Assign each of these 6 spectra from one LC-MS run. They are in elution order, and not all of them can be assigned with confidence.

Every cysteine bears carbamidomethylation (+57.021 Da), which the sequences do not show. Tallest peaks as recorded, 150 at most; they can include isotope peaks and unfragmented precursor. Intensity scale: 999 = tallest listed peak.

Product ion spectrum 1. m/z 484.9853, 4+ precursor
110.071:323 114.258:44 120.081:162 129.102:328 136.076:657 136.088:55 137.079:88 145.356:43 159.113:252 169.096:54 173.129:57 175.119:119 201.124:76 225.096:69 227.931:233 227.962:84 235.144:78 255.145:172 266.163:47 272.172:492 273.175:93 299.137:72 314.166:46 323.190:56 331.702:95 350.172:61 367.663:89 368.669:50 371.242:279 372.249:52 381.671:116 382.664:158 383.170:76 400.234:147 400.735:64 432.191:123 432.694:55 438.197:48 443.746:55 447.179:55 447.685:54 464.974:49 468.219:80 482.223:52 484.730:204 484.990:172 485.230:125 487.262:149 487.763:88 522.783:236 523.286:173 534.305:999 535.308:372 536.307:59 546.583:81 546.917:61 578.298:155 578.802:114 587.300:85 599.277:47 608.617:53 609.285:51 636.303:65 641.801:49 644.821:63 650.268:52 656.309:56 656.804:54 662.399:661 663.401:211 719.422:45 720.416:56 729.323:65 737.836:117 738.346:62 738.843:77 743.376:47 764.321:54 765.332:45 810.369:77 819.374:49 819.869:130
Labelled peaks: 175.12 [y1 +R], 272.17 [y2 +P], 371.24 [y3 +V], 534.31 [y4 +Y], 662.40 [y5 +K], 331.70 [y5++], 400.23 [y6++ +H], 443.75 [y7++ +S], 487.26 [y8++ +S], 522.78 [y9++ +A], 599.28 [y10++ +E(al)], 656.31 [y11++ +N], 737.84 [y12++ +Y], 819.37 [y13++ +Y], 546.58 [y13+++], 608.62 [y15+++ +SV], 201.12 [b2 +IS], 255.15 [y2-NH3], 323.19 [y5-NH3++], 729.32 [y12-NH3++], 810.37 [y13-H2O++], 173.13 [a2], 266.16 [internal-HK], 350.17 [internal-SVY], 383.17 [internal-ASSH], 110.07 [immonium H], 136.08 [immonium Y], 137.08 [immonium Y isotope], 273.18 [y2 isotope], 400.74 [y6++ isotope], 487.76 [y8++ isotope], 523.29 [y9++ isotope], 535.31 [y4 isotope], 536.31 [y4 2nd isotope], 546.92 [y13+++ isotope], 663.40 [y5 isotope]
Likeliest peptide: ISVYYNEASSHKYVPR, carrying an aluminium ion in place of three protons (+23.958 Da) at an undetermined site [high, 90%]

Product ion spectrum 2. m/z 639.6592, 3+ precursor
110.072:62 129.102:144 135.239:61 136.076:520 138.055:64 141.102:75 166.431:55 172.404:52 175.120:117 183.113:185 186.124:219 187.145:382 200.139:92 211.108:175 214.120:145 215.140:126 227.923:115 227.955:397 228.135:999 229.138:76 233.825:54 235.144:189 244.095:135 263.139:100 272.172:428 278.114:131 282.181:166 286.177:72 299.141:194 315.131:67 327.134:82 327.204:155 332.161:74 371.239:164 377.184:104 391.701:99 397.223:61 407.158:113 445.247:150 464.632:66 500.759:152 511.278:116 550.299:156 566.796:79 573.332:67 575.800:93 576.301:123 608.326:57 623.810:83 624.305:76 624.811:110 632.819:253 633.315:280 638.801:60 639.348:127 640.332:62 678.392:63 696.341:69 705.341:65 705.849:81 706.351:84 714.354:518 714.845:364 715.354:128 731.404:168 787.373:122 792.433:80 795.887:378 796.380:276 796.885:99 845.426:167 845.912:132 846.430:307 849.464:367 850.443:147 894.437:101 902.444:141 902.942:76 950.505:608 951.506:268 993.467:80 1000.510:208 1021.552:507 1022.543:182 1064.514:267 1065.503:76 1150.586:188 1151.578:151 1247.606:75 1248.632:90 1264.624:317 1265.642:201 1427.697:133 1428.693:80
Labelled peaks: nothing assigned
Likeliest peptide: not identified

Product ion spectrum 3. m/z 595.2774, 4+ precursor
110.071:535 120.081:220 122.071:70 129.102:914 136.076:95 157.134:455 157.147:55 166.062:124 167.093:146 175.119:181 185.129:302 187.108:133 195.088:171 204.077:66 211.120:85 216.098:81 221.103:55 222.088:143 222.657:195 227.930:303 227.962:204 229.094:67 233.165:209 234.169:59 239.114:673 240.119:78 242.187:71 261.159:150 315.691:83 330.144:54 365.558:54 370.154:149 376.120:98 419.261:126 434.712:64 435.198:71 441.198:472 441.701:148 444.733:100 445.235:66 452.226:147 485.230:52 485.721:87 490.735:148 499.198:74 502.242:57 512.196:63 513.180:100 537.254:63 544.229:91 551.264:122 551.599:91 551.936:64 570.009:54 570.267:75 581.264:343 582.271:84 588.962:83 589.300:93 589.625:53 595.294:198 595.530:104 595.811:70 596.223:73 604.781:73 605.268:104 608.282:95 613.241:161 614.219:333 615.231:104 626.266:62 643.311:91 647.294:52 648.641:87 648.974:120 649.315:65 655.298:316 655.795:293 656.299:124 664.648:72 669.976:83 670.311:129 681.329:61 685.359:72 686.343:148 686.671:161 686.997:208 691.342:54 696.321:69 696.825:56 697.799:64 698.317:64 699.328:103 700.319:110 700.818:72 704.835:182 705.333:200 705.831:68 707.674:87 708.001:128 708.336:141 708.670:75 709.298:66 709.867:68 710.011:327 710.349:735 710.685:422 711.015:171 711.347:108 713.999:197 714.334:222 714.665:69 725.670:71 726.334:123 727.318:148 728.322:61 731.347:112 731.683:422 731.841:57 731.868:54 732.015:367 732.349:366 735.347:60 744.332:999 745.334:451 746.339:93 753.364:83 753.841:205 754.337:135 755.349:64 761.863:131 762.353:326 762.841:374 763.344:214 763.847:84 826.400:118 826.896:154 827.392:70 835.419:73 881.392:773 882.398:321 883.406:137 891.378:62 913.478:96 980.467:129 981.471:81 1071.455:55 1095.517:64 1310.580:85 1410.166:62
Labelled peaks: 175.12 [y1 +R], 452.23 [y3 +NY], 581.26 [y4 +E], 744.33 [y5 +Y], 881.39 [y6 +H], 441.20 [y6++], 980.47 [y7 +V], 490.74 [y7++], 604.78 [y9++ +NN], 655.30 [y10++ +T], 704.84 [y11++ +V], 762.35 [y12++ +D], 826.40 [y13++ +K], 551.26 [y13+++], 588.96 [y14+++ +L], 670.31 [y16+++ +Q(deam)D], 714.00 [y17+++ +M], 239.11 [b2 +TH], 370.15 [b3 +M], 499.20 [b4 +Q(deam)], 614.22 [b5 +D], 727.32 [b6 +L], 485.72 [b8++ +KD], 435.20 [y3-NH3], 726.33 [y5-H2O], 696.32 [y11-NH3++], 753.84 [y12-NH3++], 221.10 [b2-H2O], 709.30 [b6-H2O], 211.12 [a2], 216.10 [internal-TN], 229.09 [internal-NN], 242.19 [internal-LK], 330.14 [internal-TNN], 376.12 [internal-MQ(deam)D], 513.18 [internal-HMQ(deam)D], 110.07 [immonium H], 136.08 [immonium Y], 240.12 [b2 isotope], 441.70 [y6++ isotope], 551.60 [y13+++ isotope], 551.94 [y13+++ 2nd isotope], 582.27 [y4 isotope], 589.30 [y14+++ isotope], 655.80 [y10++ isotope], 656.30 [y10++ 2nd isotope], 696.83 [y11-NH3++ isotope], 705.33 [y11++ isotope], 705.83 [y11++ 2nd isotope], 714.33 [y17+++ isotope], 714.67 [y17+++ 2nd isotope], 728.32 [b6 isotope], 745.33 [y5 isotope], 746.34 [y5 2nd isotope], 754.34 [y12-NH3++ isotope], 826.90 [y13++ isotope], 827.39 [y13++ 2nd isotope], 882.40 [y6 isotope], 883.41 [y6 2nd isotope], 981.47 [y7 isotope]
Likeliest peptide: THMQ(deam)DLKDVTNNVHYENYR [high, 95%]

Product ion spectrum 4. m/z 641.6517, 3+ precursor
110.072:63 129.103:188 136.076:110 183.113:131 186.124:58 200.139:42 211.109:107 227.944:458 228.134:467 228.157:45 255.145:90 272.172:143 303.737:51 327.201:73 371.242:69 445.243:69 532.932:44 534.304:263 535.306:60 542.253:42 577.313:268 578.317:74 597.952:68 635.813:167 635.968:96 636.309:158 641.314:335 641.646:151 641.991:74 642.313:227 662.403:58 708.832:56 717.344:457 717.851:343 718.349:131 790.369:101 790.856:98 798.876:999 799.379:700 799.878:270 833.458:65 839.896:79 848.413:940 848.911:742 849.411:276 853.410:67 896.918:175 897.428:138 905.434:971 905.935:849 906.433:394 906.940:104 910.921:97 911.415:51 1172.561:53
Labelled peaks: 272.17 [y2 +PR], 371.24 [y3 +V], 186.12 [y3++], 534.30 [y4 +Y], 662.40 [y5 +K], 833.46 [y7 +GN], 635.81 [y11++], 717.34 [y12++ +Y], 798.88 [y13++ +Y], 848.41 [y14++ +V], 905.43 [y15++ +N], 228.13 [b2 +IN], 327.20 [b3 +V], 255.15 [y2-NH3], 708.83 [y12-NH3++], 790.37 [y13-NH3++], 839.90 [y14-NH3++], 896.92 [y15-NH3++], 211.11 [b2-NH3], 200.14 [a2], 635.97 [precursor-NH3+++], 136.08 [immonium Y], 535.31 [y4 isotope], 636.31 [y11++ isotope], 717.85 [y12++ isotope], 718.35 [y12++ 2nd isotope], 799.38 [y13++ isotope], 799.88 [y13++ 2nd isotope], 848.91 [y14++ isotope], 849.41 [y14++ 2nd isotope], 905.94 [y15++ isotope], 906.43 [y15++ 2nd isotope], 906.94 [y15++ 3rd isotope]
Likeliest peptide: INVYYNEATGNKYVPR with a sodium ion in place of a proton (+21.982 Da); the site is not settled [high, 90%]

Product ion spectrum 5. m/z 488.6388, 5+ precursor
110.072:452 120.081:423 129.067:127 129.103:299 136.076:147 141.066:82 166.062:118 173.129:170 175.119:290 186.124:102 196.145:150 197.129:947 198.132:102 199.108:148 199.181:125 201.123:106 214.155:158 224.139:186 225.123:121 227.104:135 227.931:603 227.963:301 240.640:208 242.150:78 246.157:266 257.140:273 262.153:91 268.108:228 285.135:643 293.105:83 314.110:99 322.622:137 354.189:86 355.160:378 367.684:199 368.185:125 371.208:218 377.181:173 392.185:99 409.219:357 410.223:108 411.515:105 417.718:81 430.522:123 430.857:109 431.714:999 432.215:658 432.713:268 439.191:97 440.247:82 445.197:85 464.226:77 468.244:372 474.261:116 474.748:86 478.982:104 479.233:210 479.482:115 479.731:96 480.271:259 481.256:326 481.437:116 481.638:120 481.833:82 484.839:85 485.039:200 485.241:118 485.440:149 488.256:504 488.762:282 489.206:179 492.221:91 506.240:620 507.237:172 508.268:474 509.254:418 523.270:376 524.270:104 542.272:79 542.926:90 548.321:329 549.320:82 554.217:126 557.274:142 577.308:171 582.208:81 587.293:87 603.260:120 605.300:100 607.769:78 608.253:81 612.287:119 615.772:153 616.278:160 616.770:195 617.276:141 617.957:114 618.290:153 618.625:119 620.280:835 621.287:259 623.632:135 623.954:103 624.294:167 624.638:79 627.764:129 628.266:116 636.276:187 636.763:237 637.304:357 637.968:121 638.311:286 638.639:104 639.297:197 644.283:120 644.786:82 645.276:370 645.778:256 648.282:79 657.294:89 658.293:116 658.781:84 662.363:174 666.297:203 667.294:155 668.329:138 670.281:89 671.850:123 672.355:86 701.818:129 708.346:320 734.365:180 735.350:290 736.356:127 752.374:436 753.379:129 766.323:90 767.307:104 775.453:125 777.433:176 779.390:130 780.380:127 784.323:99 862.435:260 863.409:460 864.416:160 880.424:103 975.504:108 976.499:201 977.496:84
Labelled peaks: 175.12 [y1 +R], 246.16 [y2 +A], 409.22 [y3 +Y], 523.27 [y4 +N], 637.30 [y5 +N], 708.35 [y6 +A], 779.39 [y7 +A], 616.77 [y11++], 411.52 [y11+++], 445.20 [y12+++ +T], 780.38 [y14++ +LI], 242.15 [b2 +QL], 752.37 [b6], 880.42 [b7 +Q], 506.24 [y4-NH3], 620.28 [y5-NH3], 439.19 [y8-NH3++], 607.77 [y11-H2O++], 608.25 [y11-NH3++], 658.29 [y12-H2O++], 658.78 [y12-NH3++], 224.14 [b2-H2O], 225.12 [b2-NH3], 371.21 [b3-H2O], 508.27 [b4-H2O], 509.25 [b4-NH3], 734.37 [b6-H2O], 735.35 [b6-NH3], 367.68 [b6-H2O++], 862.44 [b7-H2O], 863.41 [b7-NH3], 431.71 [b7-H2O++], 975.50 [b8-H2O], 976.50 [b8-NH3], 214.16 [a2], 485.04 [precursor-H2O^5], 485.24 [precursor-NH3^5], 186.12 [internal-GK], 199.11 [internal-PE-CO], 227.10 [internal-PE], 257.14 [internal-FH-CO], 285.14 [internal-FH], 355.16 [internal-PEQ], 468.24 [internal-PEQL], 492.22 [internal-HPEQ], 110.07 [immonium H], 120.08 [immonium F], 136.08 [immonium Y], 368.19 [b6-H2O++ isotope], 410.22 [y3 isotope], 432.22 [b7-H2O++ isotope], 432.71 [b7-H2O++ 2nd isotope], 485.44 [precursor-NH3^5 isotope], 524.27 [y4 isotope], 617.28 [y11++ isotope], 621.29 [y5-NH3 isotope], 638.31 [y5 isotope], 736.36 [b6-NH3 isotope], 753.38 [b6 isotope], 864.42 [b7-NH3 isotope], 977.50 [b8-NH3 isotope]
Likeliest peptide: QLFHPEQLITGKEDAANNYAR with an aluminium ion in place of three protons (+23.958 Da); the site is not settled [high, 90%]

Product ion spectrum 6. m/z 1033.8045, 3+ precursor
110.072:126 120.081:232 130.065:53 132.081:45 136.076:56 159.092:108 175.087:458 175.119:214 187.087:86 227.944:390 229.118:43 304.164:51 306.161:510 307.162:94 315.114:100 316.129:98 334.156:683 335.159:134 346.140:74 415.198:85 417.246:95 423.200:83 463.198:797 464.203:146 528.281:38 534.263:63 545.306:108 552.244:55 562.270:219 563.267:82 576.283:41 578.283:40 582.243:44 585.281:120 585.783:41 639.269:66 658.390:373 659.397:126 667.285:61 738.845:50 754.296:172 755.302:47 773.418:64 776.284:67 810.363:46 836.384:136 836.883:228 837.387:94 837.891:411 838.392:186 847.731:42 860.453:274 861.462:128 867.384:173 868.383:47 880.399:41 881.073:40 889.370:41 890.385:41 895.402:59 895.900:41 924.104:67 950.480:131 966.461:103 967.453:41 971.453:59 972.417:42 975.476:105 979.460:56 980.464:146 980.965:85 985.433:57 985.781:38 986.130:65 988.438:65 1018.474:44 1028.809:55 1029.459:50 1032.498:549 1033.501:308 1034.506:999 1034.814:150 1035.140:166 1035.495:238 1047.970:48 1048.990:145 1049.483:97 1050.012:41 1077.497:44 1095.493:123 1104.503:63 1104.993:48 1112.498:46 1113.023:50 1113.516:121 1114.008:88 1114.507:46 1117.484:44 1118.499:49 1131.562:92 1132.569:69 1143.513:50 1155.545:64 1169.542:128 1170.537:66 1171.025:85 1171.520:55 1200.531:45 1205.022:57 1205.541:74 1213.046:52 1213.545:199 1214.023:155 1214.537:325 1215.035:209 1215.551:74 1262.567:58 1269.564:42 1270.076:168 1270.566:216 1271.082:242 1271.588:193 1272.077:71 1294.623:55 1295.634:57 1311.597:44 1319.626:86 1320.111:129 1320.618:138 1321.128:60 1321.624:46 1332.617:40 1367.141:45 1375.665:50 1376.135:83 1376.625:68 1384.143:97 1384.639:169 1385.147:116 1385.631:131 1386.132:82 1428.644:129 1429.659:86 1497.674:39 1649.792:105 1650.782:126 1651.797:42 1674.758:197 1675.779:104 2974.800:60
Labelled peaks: nothing assigned
Likeliest peptide: unidentified

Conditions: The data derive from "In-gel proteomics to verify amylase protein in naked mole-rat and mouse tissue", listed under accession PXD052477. Organisms in this study: Mus musculus and Heterocephalus glaber. Tissue homogenized in RIPA, SDS-PAGE, gel bands (22-65 kDa) excised, reduced, alkylated, trypsin digested, StageTip cleanup; nanoLC C18 on Orbitrap Exploris 480 with FAIMS (-40/-60 V), DDA top 12. Sample conditions: extract: in-gel tryptic digest. enzyme=trypsin. Instrument: Orbitrap Exploris 480 (fragmentation by HCD).